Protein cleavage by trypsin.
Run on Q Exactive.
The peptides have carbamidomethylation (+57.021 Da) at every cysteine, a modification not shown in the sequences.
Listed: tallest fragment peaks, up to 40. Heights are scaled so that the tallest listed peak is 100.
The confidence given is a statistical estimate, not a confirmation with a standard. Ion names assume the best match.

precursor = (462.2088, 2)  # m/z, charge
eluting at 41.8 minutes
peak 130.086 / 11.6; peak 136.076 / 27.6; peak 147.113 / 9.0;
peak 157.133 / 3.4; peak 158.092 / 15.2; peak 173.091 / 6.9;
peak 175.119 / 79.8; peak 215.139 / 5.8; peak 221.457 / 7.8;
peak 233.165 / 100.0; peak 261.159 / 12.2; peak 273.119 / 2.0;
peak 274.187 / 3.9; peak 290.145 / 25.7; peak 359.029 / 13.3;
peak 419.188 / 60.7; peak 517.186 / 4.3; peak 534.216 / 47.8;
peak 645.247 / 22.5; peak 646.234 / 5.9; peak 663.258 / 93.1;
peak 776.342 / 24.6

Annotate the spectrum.
175.119 (y1) | 290.145 (y2) | 419.188 (y3) | 534.216 (y4) | 663.258 (y5) | 776.342 (y6) | 261.159 (b2) | 158.092 (y1-NH3) | 273.119 (y2-NH3) | 517.186 (y4-NH3) | 645.247 (y5-H2O) | 646.234 (y5-NH3) | 233.165 (a2)

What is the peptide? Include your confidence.
* FLEN(+0.98)EDR (prob. 0.99)